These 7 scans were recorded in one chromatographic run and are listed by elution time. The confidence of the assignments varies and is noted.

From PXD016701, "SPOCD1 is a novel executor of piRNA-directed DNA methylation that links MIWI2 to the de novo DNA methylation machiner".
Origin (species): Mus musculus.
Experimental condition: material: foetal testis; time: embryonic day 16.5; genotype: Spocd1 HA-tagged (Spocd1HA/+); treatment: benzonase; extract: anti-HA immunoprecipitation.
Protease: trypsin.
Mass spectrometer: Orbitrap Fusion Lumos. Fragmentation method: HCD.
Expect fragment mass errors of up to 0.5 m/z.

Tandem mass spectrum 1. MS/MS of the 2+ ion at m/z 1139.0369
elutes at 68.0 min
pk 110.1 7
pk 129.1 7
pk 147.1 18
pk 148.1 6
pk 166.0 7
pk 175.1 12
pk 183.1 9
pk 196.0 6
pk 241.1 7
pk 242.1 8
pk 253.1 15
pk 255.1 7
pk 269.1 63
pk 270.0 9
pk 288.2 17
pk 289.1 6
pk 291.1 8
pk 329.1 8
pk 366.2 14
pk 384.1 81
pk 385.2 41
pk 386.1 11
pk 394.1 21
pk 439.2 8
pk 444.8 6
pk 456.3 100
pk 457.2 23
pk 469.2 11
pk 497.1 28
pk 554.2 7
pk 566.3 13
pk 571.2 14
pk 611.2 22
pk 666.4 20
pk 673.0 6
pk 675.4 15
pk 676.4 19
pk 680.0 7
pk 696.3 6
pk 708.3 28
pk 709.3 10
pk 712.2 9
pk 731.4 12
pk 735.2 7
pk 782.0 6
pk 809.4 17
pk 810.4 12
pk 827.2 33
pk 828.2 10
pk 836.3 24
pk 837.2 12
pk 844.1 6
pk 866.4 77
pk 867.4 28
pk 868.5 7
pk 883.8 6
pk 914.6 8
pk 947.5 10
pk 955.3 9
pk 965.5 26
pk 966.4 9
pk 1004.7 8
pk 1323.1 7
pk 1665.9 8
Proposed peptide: MHDLNTDQENLVGTHDAPIR picked at isotope +1 (confidence 85%)
Bonds covered: 15 of 19
From protein: Mitotic checkpoint protein BUB3 (Bub3, Q9WVA3)
Position in protein: 81-100
Order not shown by the fragments: M1-H2, E9-L11, A17-P18
Matched peaks:
mz,ion
175.1,y1
288.2,y2
456.3,y4
571.2,y5
708.3,y6
809.4,y7
866.4,y8
965.5,y9
1665.9,y15
1004.7,y18^2
269.1,b2
384.1,b3
497.1,b4
611.2,b5
712.2,b6
827.2,b7
955.3,b8
439.2,y4-NH3
554.2,y5-NH3
366.2,b3-H2O
241.1,a2
469.2,a4
110.1,imm. H
457.2,y4 13C
709.3,y6 13C
828.2,b7 13C
867.4,y8 13C
966.4,y9 13C

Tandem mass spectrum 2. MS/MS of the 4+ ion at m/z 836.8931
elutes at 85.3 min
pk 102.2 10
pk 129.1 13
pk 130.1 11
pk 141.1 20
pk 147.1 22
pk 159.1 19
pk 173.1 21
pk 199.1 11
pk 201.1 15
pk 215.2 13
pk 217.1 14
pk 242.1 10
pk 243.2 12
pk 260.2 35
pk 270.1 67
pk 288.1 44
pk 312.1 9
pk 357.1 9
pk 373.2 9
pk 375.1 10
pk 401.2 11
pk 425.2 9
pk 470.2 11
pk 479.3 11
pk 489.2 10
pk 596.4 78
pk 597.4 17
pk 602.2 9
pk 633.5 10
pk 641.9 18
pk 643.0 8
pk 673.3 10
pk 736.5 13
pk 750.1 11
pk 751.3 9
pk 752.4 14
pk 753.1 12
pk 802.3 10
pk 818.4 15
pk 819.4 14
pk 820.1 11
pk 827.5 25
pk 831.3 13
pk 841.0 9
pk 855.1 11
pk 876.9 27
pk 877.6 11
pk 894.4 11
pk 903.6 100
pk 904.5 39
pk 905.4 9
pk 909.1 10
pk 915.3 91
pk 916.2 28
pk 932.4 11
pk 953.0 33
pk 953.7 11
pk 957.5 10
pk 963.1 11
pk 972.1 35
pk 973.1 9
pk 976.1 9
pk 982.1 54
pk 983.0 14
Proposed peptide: ASEISIDDEELAQHPATTEDIRVC[Carbamidomethyl]C[Carbamidomethyl]QDIK picked at isotope +1 (confidence 99%)
Bonds covered: 13 of 28
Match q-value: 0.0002
From protein: pre-rRNA 2'-O-ribose RNA methyltransferase FTSJ3 (Ftsj3, Q9DBE9)
Position in protein: 270-298
Order not shown by the fragments: A1-S2, E9-Q13, A16-D20, I21-Q26
Matched peaks:
mz,ion
147.1,y1
260.2,y2
375.1,y3
596.4,y9^2
855.1,y14^2
903.6,y15^2
972.1,y16^2
915.3,y23^3
953.0,y24^3
982.1,y25^3
159.1,b2
288.1,b3
401.2,b4
831.3,b8
818.4,b15^2
129.1,y1-H2O
242.1,y2-H2O
141.1,b2-H2O
270.1,b3-H2O
470.2,b5-H2O

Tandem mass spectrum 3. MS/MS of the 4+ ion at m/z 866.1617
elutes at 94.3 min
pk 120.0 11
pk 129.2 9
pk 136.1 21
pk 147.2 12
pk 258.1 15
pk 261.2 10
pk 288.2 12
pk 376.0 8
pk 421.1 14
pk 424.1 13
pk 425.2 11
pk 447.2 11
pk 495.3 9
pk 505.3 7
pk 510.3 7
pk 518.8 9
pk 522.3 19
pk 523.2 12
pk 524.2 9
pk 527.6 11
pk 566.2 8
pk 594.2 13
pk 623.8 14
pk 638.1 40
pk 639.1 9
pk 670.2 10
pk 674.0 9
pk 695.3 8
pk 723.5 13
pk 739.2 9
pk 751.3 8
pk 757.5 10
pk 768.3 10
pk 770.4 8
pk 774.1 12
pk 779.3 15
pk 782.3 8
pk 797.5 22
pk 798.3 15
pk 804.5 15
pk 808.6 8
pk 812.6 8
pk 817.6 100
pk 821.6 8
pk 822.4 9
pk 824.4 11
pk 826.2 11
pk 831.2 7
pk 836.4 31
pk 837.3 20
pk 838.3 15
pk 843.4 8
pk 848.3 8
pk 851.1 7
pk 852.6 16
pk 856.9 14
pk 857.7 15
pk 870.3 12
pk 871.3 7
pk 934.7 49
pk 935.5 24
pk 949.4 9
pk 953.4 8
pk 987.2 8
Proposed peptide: ETTSHNSLTTPC[Carbamidomethyl]YTPYYVAPEVLGPEKYDK picked at isotope +1 (confidence 90%)
Bonds covered: 10 of 29
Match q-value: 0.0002
From protein: MAP kinase-activated protein kinase 2 (Mapkapk2, P49138)
Position in protein: 199-228
Order not shown by the fragments: E1-N6, T9-T14, P15-Y16, Y17-A19, P20-V22, P25-D29
Matched peaks:
mz,ion
147.2,y1
779.3,y6
836.4,y7
949.4,y8
638.1,y11^2
804.5,y14^2
934.7,y16^2
670.2,b6
757.5,b7
870.3,b8
739.2,b7-H2O
953.4,b9-H2O
136.1,imm. Y
837.3,y7 13C
871.3,b8 13C

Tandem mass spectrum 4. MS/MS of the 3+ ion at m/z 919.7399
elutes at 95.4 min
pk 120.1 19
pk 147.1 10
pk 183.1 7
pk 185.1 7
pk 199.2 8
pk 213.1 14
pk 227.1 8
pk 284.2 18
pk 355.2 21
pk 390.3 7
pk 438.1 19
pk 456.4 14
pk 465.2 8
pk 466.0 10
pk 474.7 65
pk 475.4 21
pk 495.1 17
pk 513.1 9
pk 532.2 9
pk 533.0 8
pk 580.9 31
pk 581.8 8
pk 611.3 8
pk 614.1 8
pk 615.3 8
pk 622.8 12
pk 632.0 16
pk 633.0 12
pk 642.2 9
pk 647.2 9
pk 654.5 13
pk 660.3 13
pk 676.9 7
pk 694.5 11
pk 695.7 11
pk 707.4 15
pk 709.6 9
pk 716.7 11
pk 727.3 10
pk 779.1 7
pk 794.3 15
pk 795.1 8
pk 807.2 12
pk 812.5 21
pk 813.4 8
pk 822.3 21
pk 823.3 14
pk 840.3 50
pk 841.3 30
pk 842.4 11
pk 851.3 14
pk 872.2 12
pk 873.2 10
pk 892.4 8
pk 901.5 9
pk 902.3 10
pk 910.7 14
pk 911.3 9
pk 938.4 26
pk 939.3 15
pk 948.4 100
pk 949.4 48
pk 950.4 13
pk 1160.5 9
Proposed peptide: EDS[Phospho]RGSLIPEGATGFPDPGSTSENTR (confidence 60%); alternatively EDSRGS[Phospho]LIPEGATGFPDPGSTSENTR (confidence 35%)
The site of the modification is ambiguous.
From protein: Dedicator of cytokinesis protein 11 (Dock11, A2AF47)
Position in protein: 1235-1260
Matched peaks under the best match:
mz,ion
390.3,y3
707.4,y6
794.3,y7
851.3,y8
948.4,y9
474.7,y9^2
532.2,y10^2
1160.5,y11
580.9,y11^2
654.5,y12^2
910.7,y18^2
938.4,b8
611.3,b11^2
901.5,y18-H2O^2
227.1,b2-H2O
614.1,b6-H3PO4
727.3,b7-H3PO4
807.2,b7-H2O
840.3,b8-H3PO4
676.9,b14-H3PO4^2
120.1,imm. F
795.1,y7 13C
841.3,b8-H3PO4 13C
939.3,b8 13C
949.4,y9 13C

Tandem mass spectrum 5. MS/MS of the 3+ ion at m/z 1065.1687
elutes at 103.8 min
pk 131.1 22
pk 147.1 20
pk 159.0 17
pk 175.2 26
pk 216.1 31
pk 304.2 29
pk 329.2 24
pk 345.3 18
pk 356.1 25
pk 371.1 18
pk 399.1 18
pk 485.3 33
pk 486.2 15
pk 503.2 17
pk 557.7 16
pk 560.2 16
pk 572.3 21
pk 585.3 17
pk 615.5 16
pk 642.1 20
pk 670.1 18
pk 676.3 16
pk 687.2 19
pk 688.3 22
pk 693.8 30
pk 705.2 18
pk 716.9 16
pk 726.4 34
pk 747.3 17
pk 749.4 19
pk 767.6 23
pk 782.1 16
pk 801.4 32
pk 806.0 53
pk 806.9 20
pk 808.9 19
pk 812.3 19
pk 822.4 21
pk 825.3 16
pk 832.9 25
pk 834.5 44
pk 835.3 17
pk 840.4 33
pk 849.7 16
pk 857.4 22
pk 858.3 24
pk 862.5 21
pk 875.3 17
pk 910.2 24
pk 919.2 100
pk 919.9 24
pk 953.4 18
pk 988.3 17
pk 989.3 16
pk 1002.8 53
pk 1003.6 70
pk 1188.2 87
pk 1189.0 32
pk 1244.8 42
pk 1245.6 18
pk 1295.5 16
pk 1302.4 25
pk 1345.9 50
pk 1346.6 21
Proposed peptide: SANTESDLGIVTPAPEC[Carbamidomethyl]PRDFNGAFLEER picked at isotope +1 (confidence 85%)
Bonds covered: 11 of 28
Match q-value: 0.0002
From protein: Ubiquitin carboxyl-terminal hydrolase 16 (Usp16, Q99LG0)
Position in protein: 539-567
Order not shown by the fragments: S1-A2, N3-E5, I10-T12, P13-A14, P15-E16, C17-E27
Matched peaks:
mz,ion
175.2,y1
304.2,y2
806.0,y13^2
919.2,y15^2
1002.8,y17^2
1188.2,y21^2
1244.8,y22^2
1302.4,y23^2
1345.9,y24^2
159.0,b2
503.2,b5
705.2,b7
875.3,b9
676.3,y5-NH3
485.3,b5-H2O
572.3,b6-H2O
688.3,b7-NH3
801.4,b8-NH3
857.4,b9-H2O
858.3,b9-NH3
670.1,b14-H2O^2
131.1,a2

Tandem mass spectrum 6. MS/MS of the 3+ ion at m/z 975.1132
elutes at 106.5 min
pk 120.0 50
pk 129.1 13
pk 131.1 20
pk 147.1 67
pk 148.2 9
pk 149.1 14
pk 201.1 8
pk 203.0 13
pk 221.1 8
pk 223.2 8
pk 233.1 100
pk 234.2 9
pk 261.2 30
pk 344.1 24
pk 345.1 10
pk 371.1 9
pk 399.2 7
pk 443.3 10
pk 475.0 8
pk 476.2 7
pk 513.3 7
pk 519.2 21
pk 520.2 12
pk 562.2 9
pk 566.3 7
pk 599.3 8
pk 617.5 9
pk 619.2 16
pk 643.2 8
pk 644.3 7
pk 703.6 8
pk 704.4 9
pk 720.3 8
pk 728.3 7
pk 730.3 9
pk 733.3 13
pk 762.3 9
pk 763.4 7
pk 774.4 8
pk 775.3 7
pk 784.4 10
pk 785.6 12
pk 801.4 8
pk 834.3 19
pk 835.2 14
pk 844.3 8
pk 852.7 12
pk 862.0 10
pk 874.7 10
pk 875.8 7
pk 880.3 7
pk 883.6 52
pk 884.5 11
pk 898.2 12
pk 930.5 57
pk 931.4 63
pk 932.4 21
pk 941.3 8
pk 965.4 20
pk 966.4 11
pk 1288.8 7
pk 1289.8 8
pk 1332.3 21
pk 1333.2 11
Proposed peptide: FISSN[Deamidated]GSDFSDPVYKEIAMTNGC[Carbamidomethyl]INR (confidence 55%)
Matched peaks:
mz,ion
562.2,y4
619.2,y5
733.3,y6
834.3,y7
965.4,y8
785.6,y13^2
883.6,y15^2
941.3,y16^2
1288.8,y23^2
1332.3,y24^2
261.2,b2
131.1,b2^2
233.1,a2
120.0,imm. F
966.4,y8 13C

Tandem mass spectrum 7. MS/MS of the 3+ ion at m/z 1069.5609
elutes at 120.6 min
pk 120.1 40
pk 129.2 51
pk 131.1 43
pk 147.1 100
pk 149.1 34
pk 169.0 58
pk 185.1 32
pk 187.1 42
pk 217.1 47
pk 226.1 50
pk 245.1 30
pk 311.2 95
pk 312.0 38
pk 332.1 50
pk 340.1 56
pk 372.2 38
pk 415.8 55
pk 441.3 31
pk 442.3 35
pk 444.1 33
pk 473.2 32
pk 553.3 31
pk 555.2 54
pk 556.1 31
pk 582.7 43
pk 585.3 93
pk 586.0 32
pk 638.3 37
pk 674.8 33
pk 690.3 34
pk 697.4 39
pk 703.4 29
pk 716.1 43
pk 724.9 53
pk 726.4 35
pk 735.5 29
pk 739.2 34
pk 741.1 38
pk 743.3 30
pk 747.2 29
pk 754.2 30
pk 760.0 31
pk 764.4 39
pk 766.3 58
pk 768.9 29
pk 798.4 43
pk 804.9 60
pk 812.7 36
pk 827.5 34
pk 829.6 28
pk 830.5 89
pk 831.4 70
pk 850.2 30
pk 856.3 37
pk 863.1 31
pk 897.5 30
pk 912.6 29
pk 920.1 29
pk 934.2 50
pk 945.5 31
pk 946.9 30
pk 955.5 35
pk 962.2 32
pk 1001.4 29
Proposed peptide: DVSPFPVNPGSIVKDEALAVPAGNPLM[Oxidation]TPQK picked at isotope +2 (confidence 75%)
Matched peaks:
mz,ion
147.1,y1
372.2,y3
473.2,y4
830.5,y7
1001.4,y9
703.4,y20^3
856.3,b8
187.1,a2
120.1,imm. F